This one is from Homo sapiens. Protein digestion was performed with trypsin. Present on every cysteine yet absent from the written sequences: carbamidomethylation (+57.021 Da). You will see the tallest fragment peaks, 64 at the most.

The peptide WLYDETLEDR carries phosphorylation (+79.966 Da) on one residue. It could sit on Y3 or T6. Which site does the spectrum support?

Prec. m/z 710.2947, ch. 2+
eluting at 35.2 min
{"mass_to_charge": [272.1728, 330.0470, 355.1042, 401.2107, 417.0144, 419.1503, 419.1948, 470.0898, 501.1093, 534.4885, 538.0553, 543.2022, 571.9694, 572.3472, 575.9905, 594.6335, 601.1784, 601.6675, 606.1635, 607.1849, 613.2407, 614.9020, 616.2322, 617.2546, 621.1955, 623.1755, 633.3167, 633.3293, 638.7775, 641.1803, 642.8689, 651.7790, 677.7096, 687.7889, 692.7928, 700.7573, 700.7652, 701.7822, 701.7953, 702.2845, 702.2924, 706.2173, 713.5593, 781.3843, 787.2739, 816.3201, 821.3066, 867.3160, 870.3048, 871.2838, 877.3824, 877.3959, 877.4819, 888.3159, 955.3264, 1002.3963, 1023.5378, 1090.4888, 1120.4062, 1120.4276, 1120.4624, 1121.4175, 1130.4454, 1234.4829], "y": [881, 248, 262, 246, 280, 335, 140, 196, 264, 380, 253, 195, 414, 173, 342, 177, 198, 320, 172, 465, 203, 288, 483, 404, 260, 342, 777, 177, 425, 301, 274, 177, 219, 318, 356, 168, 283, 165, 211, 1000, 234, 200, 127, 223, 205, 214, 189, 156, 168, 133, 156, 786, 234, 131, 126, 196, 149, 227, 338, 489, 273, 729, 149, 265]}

The observation of y5 at 633.3167, b5 at 787.2739 and y7 at 877.3959 is consistent with Y3 and inconsistent with T6. The modified site is Y3, giving WLY(+79.97)DETLEDR.

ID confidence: 99%
Interpreted peaks:
a2 272.17
y7 877.40
y5 633.32
y8 1120.43
y9²⁺ 617.25
b5 787.27
b3 543.20
b6-H2O 870.30
prec-NH3²⁺ 701.78
b8 1130.45
y3 419.19
b6 888.32